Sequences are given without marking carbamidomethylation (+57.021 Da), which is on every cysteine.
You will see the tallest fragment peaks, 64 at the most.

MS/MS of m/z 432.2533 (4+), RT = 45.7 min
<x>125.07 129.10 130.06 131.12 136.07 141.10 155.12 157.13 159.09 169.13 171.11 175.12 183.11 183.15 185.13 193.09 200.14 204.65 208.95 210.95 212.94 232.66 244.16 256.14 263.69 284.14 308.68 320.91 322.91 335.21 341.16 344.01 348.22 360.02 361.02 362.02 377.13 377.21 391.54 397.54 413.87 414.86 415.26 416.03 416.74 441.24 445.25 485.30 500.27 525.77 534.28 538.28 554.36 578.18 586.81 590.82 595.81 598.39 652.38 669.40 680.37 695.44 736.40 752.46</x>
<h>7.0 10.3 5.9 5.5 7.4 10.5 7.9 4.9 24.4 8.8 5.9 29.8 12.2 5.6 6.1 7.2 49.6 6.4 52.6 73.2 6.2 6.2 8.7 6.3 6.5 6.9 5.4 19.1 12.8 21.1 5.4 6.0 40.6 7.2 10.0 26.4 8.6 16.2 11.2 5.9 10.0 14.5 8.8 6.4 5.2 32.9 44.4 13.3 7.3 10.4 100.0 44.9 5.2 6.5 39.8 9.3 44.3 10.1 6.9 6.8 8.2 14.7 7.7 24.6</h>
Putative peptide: KKPVTPWGYPALGRR
Est. probability: 99%
Other candidates: -
Calculated mass: 1724.9838 Da
Error: +0.1 ppm
Explained intensity: 25%
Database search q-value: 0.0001
Observed mass: 1724.984 Da
Stretches of unproven order: P3-T5, P10-R14
Assignments: b2++ 129.10; Y immonium 136.07; W immonium 159.09; y1 175.12; y6++ 335.21; internal-PWG 341.16; y10+++ 391.54; y7++ 416.74; y8++ 445.25; y9++ 538.28; b5 554.36; y10++ 586.81; y6-NH3 652.38; y6 669.40

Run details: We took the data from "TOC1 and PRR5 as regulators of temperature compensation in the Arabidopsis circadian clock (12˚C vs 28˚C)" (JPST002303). The sample analysed here came from Arabidopsis thaliana. The digesting enzyme was trypsin. Note that the data were acquired on Orbitrap Exploris 480 with HCD fragmentation.